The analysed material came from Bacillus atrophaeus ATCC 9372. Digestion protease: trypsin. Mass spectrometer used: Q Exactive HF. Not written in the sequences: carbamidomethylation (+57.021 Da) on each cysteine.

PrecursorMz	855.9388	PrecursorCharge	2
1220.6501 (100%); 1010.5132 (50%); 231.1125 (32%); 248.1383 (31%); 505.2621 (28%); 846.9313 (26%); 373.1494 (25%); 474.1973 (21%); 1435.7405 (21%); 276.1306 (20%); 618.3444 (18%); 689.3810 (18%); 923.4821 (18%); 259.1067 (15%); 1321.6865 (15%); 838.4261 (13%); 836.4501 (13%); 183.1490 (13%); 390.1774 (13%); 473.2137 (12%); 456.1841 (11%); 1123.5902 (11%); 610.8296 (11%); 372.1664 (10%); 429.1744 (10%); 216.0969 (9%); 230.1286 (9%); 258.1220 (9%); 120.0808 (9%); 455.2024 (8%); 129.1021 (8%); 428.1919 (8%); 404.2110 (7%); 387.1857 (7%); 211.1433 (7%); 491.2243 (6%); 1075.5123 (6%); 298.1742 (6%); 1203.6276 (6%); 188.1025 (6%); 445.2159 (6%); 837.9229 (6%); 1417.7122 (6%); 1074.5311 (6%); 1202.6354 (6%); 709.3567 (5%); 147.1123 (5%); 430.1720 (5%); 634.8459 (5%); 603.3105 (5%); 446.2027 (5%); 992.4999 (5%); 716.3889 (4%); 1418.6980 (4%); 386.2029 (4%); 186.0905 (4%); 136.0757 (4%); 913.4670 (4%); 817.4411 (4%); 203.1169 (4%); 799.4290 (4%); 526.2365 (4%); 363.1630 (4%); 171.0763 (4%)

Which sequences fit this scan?
QFNTPISSFALTQEK
Certainty: 0.99

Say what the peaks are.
{"1220.6501": "y11", "1010.5132": "y9", "248.1383": "a2", "505.2621": "y4", "846.9313": "precursor-H2O++", "373.1494": "b3-NH3", "474.1973": "b4-NH3", "276.1306": "b2", "618.3444": "y5", "689.3810": "y6", "923.4821": "y8", "259.1067": "b2-NH3", "1321.6865": "y12", "836.4501": "y7", "183.1490": "int PI-CO", "390.1774": "b3", "473.2137": "b4-H2O", "1123.5902": "y10", "610.8296": "y11++", "372.1664": "b3-H2O", "216.0969": "int NT", "258.1220": "b2-H2O", "120.0808": "immonium F", "129.1021": "y1-H2O", "404.2110": "y3", "387.1857": "y3-NH3", "211.1433": "int PI", "491.2243": "b4", "1075.5123": "b10-H2O", "298.1742": "int PIS", "1203.6276": "y11-NH3", "188.1025": "int NT-CO", "1417.7122": "b13-H2O", "1202.6354": "y11-H2O", "147.1123": "y1", "603.3105": "int PISSFA", "992.4999": "y9-H2O", "1418.6980": "b13-NH3", "386.2029": "y3-H2O", "363.1630": "int FNT"}